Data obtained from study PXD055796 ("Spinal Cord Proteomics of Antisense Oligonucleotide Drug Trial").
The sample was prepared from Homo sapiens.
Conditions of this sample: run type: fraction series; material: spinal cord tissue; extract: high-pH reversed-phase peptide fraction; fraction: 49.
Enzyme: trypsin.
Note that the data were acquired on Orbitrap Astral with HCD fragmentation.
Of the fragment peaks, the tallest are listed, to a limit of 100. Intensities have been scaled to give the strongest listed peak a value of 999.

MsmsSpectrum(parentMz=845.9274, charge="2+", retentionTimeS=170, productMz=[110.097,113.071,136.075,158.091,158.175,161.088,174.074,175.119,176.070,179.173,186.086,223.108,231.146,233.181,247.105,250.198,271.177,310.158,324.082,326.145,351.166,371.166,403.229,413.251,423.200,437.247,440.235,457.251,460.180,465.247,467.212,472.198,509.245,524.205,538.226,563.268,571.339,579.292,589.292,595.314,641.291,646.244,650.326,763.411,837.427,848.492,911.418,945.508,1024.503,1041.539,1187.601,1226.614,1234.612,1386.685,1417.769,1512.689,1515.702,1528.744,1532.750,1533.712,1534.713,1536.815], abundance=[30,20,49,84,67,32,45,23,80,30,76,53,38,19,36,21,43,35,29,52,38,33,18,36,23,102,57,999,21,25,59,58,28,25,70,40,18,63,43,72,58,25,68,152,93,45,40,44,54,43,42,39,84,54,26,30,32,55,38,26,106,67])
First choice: (tmtpro)-C(cam)NAIINEDPNAR
Chance of being right: 0.99
Explained intensity: 51% | Cleavages seen: 7 of 11 | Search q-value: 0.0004 | Source protein: Kinesin-like protein KIF1C (KIF1C, O43896) | Location: 350-361 | Organism: Homo sapiens | Order not fixed by the main ion series: I5-N6, E7-D8, P9-A11
Matched peaks: 175.119 is y1, 457.251 is y4, 351.166 is y6++, 1041.539 is y9, 1226.614 is y11, 465.247 is b1, 579.292 is b2, 650.326 is b3, 763.411 is b4, 1234.612 is b8, 158.091 is y1-NH3, 911.418 is y8-NH3, 1024.503 is y9-NH3, 437.247 is a1, 837.427 is precursor-NH3++, 186.086 is int NA